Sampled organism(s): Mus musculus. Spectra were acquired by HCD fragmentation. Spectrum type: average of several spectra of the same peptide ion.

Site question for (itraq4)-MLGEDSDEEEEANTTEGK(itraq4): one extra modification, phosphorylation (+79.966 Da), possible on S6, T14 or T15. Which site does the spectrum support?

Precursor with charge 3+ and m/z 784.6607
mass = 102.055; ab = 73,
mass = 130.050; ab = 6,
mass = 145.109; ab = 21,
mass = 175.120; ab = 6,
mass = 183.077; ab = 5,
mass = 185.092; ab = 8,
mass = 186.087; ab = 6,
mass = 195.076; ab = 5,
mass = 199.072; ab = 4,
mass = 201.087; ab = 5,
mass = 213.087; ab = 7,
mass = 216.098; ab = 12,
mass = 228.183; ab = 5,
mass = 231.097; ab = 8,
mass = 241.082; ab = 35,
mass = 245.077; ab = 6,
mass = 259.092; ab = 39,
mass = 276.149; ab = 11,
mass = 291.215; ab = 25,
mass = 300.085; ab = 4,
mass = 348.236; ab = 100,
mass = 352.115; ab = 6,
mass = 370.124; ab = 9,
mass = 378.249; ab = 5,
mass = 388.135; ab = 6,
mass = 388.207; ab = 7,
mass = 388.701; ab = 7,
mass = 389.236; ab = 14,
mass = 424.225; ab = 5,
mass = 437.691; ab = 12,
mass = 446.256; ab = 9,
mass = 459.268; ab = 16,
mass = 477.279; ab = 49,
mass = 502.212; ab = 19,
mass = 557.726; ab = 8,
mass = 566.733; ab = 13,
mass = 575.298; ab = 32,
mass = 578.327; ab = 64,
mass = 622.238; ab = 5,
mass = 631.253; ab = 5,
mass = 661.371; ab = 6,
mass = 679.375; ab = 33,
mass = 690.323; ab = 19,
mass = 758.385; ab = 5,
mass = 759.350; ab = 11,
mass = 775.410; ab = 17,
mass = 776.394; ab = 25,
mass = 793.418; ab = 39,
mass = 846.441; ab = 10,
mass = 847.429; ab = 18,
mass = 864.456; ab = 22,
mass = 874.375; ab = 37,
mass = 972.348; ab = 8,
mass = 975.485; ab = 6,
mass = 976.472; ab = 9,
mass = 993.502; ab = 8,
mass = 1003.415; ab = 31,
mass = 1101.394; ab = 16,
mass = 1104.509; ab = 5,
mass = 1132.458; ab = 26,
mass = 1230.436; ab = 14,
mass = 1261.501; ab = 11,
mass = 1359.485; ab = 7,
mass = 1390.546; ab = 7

Looking at y(5) at 679.375, y(6) at 793.418 and y(7) at 864.456, the match is with S6, not with T14. The ions y(4) at 578.327, y(5) at 679.375 and y(6) at 793.418 fit S6 and not T15. The modification is located at S6, i.e. (itraq4)-MLGEDS(ph)DEEEEANTTEGK(itraq4).

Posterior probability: 0.99
Assignments:
- y(2), 348.236
- Imm-E, 102.055
- y(4), 578.327
- y(3), 477.279
- int(EE), 259.092
- y(6), 793.418
- b(7)-98, 874.375
- int(EE-18), 241.082
- y(5), 679.375
- b(4), 575.298
- b(8)-98, 1003.415
- b(9)-98, 1132.458
- y(6)-17, 776.394
- y(1), 291.215
- y(7), 864.456
- intact tag, 145.109
- b(5), 690.323
- y(7)-17, 847.429
- y(6)-18, 775.410
- y(3)-18, 459.268
- b(8), 1101.394
- b(9), 1230.436
- b(2), 389.236
- int(NT), 216.098
- b(10)-98, 1261.501
- b(1), 276.149
- b(6)-98, 759.350
- y(7)-18, 846.441
- y(8)-17, 976.472
- int(EEE-18), 370.124
- b(3), 446.256
- y(8), 993.502
- b(7), 972.348
- int(TE), 231.097
- y(6)-18(2+), 388.207
- y(6)-17(2+), 388.701
- b(11)-98, 1390.546
- int(TE-18), 213.087
- b(10), 1359.485
- int(AN), 186.087
- int(EEE), 388.135
- int(ED), 245.077
- y(8)-18, 975.485
- int(EA), 201.087
- int(EA-18), 183.077